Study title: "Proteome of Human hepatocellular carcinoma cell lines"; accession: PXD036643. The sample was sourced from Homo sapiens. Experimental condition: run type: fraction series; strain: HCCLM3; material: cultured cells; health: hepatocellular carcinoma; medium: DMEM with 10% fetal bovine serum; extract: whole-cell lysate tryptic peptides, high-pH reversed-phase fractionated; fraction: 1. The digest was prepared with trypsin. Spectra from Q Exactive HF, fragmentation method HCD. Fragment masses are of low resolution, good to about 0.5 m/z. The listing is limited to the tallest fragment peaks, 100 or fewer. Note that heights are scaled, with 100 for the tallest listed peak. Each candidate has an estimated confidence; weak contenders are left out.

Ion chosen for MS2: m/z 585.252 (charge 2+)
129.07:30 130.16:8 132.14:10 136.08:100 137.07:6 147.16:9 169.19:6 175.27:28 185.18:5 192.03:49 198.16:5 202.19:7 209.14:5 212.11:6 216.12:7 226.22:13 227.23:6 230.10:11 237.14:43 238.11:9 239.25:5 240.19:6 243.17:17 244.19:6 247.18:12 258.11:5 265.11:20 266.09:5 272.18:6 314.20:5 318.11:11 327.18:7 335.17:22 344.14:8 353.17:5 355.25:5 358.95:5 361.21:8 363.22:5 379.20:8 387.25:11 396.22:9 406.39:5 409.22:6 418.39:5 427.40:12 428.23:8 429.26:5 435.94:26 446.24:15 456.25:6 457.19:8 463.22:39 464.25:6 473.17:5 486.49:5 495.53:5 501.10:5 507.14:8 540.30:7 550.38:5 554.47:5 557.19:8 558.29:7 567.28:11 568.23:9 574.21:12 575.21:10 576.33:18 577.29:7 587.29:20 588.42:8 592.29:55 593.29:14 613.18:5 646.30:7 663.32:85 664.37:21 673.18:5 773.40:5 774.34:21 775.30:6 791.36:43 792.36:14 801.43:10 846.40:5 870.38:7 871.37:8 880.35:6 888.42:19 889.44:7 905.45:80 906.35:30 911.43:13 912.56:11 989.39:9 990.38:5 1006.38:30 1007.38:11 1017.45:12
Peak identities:
175.27 → y1 +R
335.17 → y2 +C[+57.0215]
463.22 → y3 +Q
592.29 → y4 +E
663.32 → y5 +A
791.36 → y6 +Q
396.22 → y6^2
905.45 → y7 +N
1006.38 → y8 +T
265.11 → b2 +YT
379.20 → b3 +N
507.14 → b4 +Q
318.11 → y2-NH3
446.24 → y3-NH3
574.21 → y4-H2O
646.30 → y5-NH3
773.40 → y6-H2O
774.34 → y6-NH3
888.42 → y7-NH3
989.39 → y8-NH3
247.18 → b2-H2O
361.21 → b3-H2O
237.14 → a2
576.33 → precursor-H2O^2
464.25 → y3+i
593.29 → y4+i
664.37 → y5+i
775.30 → y6-NH3+i
792.36 → y6+i
889.44 → y7-NH3+i
906.35 → y7+i
990.38 → y8-NH3+i
1007.38 → y8+i
Potential peptides:
1. YTNQAEQC[+57.0215]R | 99%
Mods: carbamidomethylation on C8 | Theoretical neutral mass: 1168.4931 Da | Backbone bonds with an ion: 8 of 8 | Organism: Homo sapiens